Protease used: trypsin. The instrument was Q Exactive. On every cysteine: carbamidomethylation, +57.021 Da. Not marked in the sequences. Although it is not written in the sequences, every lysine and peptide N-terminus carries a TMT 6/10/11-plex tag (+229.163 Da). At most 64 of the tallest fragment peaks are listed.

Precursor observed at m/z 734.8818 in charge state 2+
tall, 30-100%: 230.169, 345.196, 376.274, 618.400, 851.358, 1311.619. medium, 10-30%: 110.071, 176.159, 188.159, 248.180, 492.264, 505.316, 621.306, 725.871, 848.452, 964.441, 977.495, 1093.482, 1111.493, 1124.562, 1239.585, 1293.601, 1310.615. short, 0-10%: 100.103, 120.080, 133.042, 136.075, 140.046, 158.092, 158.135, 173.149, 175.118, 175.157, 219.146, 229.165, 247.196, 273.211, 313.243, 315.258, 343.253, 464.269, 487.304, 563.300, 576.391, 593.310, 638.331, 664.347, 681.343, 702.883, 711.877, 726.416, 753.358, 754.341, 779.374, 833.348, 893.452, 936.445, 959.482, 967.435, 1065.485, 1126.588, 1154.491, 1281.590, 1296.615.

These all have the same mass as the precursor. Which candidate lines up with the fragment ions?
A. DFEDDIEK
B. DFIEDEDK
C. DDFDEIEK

Option A.

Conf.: 99%
Assigned peaks: whole tag = 230.169 | b5 = 851.358 | y1 = 376.274 | b1 = 345.196 | y3 = 618.400 | y7 = 1124.562 | y2 = 505.316 | b7 = 1093.482 | b6 = 964.441 | b3 = 621.306 | y5 = 848.452 | p-H2O²⁺ = 725.871 | b2 = 492.264 | y6 = 977.495 | a2 = 464.269 | a3 = 593.310 | b5-H2O = 833.348 | a7 = 1065.485 | imm(F) = 120.080 | a6 = 936.445 | y6-H2O = 959.482 | y2-H2O = 487.304